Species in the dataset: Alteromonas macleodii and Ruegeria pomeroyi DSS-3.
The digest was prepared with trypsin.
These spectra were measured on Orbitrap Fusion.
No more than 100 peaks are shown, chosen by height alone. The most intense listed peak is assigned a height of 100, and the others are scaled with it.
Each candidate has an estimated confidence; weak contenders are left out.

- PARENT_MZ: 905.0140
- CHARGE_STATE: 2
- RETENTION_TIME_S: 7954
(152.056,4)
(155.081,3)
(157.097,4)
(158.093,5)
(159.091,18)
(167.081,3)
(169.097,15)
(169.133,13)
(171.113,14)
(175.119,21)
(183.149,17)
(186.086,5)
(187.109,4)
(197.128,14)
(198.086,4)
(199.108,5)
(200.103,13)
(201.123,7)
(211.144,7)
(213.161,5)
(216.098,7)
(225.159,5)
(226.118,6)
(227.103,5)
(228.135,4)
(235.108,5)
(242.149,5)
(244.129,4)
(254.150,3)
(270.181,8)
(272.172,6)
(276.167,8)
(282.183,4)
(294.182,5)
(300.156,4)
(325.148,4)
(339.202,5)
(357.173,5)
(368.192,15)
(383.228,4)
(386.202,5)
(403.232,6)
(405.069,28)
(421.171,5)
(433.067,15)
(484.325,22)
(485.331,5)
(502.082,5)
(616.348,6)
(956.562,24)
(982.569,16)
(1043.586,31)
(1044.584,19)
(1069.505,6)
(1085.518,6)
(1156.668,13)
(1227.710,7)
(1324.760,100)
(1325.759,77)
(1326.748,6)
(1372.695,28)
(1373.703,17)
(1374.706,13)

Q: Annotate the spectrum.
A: y12 = 1324.76 | y12 13C = 1325.76 | y9 = 1043.59 | y8 = 956.56 | y1 = 175.12 | y9 13C = 1044.58 | b2 = 171.11 | y10 = 1156.67 | b3 = 270.18 | y11 = 1227.71 | GVS-H2O internal = 226.12 | y5 = 616.35 | b4-H2O = 339.20 | AISN internal = 386.20 | y1-NH3 = 158.09 | PAI internal = 282.18 | GVS internal = 244.13

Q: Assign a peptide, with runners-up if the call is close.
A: LGVSQPAISNLLAQLER
Estimated probability: 99%
Other possibilities: none in contention

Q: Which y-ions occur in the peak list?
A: y1, y5, y8, y9, y10, y11 and y12.

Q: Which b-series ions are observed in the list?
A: b2 and b3.

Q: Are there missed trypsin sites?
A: No site was missed.

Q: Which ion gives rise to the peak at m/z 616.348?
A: For m/z 616.348, the assignment is y5: the last 5 residues (AQLER), charge 1+.